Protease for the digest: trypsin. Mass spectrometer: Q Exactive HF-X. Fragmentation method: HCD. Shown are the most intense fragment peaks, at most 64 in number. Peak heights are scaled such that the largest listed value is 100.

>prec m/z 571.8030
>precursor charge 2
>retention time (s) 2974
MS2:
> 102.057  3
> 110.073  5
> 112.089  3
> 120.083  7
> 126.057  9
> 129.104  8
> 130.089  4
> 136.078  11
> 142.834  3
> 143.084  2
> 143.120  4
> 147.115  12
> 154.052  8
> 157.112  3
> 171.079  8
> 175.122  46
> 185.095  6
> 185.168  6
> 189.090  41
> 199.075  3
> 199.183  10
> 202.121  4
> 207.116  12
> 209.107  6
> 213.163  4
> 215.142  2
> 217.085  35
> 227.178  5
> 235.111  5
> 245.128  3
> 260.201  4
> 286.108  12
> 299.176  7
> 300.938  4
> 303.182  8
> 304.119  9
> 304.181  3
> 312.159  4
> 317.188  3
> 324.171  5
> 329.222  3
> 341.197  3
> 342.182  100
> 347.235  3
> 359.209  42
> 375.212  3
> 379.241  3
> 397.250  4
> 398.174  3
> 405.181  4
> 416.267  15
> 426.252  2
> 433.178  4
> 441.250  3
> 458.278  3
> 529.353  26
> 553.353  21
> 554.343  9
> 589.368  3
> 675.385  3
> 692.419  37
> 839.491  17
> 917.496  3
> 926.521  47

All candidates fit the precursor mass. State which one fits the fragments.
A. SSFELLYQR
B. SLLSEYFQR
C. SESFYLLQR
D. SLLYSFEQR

C.

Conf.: high
Peak identities:
| m/z | ion |
|---|---|
| 175.122 | y1 +R |
| 303.182 | y2 +Q |
| 416.267 | y3 +L |
| 529.353 | y4 +L |
| 692.419 | y5 +Y |
| 839.491 | y6 +F |
| 926.521 | y7 +S |
| 217.085 | b2 +SE |
| 304.119 | b3 +S |
| 157.112 | y1-H2O |
| 199.075 | b2-H2O |
| 286.108 | b3-H2O |
| 433.178 | b4-H2O |
| 189.090 | a2 |
| 199.183 | LL-CO internal |
| 207.116 | SF-CO internal |
| 227.178 | LL internal |
| 235.111 | SF internal |
| 398.174 | SFY internal |
| 102.057 | imm E |
| 112.089 | imm R-NH3 |
| 120.083 | imm F |
| 136.078 | imm Y |